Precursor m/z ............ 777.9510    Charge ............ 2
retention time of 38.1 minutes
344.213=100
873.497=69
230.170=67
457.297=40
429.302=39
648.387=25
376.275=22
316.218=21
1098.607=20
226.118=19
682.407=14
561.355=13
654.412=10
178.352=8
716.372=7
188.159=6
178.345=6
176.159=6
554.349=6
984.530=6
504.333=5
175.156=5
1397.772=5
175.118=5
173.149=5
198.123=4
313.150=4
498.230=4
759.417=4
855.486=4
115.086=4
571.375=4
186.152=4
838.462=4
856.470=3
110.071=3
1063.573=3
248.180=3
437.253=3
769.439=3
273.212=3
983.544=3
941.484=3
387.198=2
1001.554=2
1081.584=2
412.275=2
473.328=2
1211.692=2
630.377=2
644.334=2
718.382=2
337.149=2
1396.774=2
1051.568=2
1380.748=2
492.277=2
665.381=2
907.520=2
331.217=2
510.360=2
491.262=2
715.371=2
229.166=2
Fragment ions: y1 = 376.275; y2 = 504.333; y3 = 561.355; y4 = 648.387; y6 = 873.497; y6²⁺ = 437.253; y7 = 1001.554; y8 = 1098.607; y9 = 1211.692; b1 = 344.213; b2 = 457.297; b3 = 554.349; b4 = 682.407; b6 = 907.520; b8 = 1051.568; y4-H2O = 630.377; y5-NH3 = 759.417; y6-H2O = 855.486; y6-NH3 = 856.470; y7-H2O = 983.544; y7-NH3 = 984.530; y7-H2O²⁺ = 492.277; y8-NH3 = 1081.584; b4-NH3 = 665.381; a1 = 316.218; a2 = 429.302; a4 = 654.412; prec-NH3²⁺ = 769.439; int. PQ-CO = 198.123; int. PQ = 226.118; int. PQS = 313.150; int. PQSGQ = 498.230; cleaved tag = 230.170
Match: [TMT6plex]-NLPQPQSGQK[TMT6plex]
Match probability: 0.99
Molecular formula: C62[13C]8H117N17[15N]2O20
Backbone bonds with an ion: 8 of 9
Observed mass: 1553.887 Da

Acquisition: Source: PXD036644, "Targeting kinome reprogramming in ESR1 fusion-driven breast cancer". Species listed for the study: Homo sapiens and Mus musculus. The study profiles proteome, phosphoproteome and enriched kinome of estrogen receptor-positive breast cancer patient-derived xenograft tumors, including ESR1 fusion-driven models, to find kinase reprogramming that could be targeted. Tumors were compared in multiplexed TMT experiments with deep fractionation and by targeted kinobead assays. Cryo-pulverized tumors lysed in 8M urea, LysC/trypsin digested, TMT11 labelled, high-pH RP fractionated (96 to 25 fractions); Fe-NTA phosphopeptide enrichment; Easy-nLC 1200 with Orbitrap Fusion Lumos, HCD. The sample: material: patient-derived xenograft tumor; clinical group: ER-positive breast cancer; fraction: 04. The digestion used trypsin. These are HCD spectra.